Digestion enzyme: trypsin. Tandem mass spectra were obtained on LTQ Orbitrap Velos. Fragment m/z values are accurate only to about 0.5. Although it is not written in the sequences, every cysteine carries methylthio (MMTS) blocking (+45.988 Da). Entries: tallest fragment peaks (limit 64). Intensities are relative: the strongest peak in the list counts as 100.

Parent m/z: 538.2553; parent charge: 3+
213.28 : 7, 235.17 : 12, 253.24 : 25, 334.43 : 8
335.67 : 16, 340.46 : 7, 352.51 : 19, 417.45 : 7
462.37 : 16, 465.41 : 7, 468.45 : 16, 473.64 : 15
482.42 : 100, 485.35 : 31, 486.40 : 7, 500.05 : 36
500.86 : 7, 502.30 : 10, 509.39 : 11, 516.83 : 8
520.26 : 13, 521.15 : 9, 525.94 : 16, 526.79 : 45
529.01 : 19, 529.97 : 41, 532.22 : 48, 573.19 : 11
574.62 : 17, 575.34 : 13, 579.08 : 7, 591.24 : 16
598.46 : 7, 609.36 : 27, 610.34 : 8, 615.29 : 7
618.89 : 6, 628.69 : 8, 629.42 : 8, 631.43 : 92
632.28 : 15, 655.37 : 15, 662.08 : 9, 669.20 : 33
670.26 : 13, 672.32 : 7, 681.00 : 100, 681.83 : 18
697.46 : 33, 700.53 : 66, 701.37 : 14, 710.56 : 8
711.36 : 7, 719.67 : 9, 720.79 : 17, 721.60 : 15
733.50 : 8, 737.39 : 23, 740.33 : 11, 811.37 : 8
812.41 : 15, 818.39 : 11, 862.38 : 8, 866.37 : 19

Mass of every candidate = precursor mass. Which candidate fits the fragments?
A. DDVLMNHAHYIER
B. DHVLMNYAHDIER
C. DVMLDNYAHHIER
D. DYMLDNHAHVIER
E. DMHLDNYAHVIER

B, namely DHVLMNYAHDIER. Tally of matched b and y ions: 7 for A, 16 for B, 7 for C, 4 for D and 6 for E.

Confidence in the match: 0.99
Peaks accounted for: 235.17 [b2-H2O], 253.24 [b2], 417.45 [y3], 465.41 [b4], 500.05 [y12 3+], 509.39 [y8 2+], 532.22 [y4], 631.43 [y10 2+], 655.37 [b11 2+], 669.20 [y5], 670.26 [y5 isotope], 681.00 [y11 2+], 710.56 [b6], 740.33 [y6]